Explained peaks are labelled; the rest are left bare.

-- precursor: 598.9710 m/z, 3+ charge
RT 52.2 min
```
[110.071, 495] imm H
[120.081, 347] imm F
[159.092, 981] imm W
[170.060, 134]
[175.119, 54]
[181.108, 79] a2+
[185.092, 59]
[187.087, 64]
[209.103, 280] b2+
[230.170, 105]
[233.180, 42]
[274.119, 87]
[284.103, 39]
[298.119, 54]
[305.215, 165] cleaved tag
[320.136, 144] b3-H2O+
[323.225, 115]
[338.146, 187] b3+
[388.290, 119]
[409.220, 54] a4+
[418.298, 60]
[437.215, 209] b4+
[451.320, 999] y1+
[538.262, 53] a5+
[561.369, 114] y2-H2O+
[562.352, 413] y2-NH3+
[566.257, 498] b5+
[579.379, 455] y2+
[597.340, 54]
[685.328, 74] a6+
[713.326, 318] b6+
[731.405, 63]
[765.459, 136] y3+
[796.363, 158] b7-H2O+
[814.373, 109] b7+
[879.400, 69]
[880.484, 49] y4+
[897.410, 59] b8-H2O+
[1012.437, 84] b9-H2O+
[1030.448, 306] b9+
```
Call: HAEVEFTTDWQK[TMTpro], probability 0.99
Monoisotopic mass: 1793.8909 Da | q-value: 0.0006 | Precursor neutral mass: 1793.891 Da | Residues whose order the peaks leave open: H1-A2

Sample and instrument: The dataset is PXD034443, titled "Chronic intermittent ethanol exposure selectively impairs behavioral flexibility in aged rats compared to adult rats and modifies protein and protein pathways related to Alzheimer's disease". Sample source (organism): Rattus norvegicus. Sample details: material: hippocampus; time: young adult (8 weeks old at start); tmt mix: ethanol gavage and water gavage rats; fraction: 13. Protease used: trypsin. What were the spectra measured on? Q Exactive HF.